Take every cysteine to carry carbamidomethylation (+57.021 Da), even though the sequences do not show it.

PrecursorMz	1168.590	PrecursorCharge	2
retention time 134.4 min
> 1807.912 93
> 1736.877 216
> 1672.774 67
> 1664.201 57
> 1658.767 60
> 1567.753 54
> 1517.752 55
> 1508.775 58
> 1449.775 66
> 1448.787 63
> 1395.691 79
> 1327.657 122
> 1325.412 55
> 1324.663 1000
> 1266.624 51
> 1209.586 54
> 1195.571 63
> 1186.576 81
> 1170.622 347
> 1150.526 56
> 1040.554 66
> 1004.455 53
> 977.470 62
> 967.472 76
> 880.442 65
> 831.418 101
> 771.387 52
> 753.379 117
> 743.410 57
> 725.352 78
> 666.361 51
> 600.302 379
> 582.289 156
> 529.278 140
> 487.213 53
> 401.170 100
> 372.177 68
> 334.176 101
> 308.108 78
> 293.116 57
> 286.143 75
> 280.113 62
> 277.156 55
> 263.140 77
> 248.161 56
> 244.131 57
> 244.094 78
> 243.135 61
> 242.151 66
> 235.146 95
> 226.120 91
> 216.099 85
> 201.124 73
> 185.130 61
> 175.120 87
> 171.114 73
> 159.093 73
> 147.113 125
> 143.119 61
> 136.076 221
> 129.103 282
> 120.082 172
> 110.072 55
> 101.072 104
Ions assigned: {"y1 +K": 147.113, "y6": 753.379, "y8 +VD": 967.472, "y10 +EL": 1209.586, "y13 +SVI": 1508.775, "y15 +PM": 1736.877, "y16 +A": 1807.912, "b2 +LG": 171.114, "b3 +D": 286.143, "b4 +D": 401.170, "b6 +KA": 600.302, "y1-H2O": 129.103, "b6-H2O": 582.289, "a2": 143.119, "Imm-Y": 136.076}
Candidate: LGDDKAPMSVIELVDSNYEIK
P(correct): 0.99
Not ruled out: none close
Mods: none
Formula: C102H166N24O36S
Intensity explained: 30%
Backbone bonds with an ion: 10 of 20
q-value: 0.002
Precursor neutral mass: 2335.165 Da

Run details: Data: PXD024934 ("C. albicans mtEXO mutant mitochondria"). Sampled organism(s): Candida albicans. Experimental condition: material: isolated mitochondria; extract: FASP trypsin digest. Protease: trypsin. Fragmentation was carried out by HCD, with LTQ Orbitrap Elite as the instrument.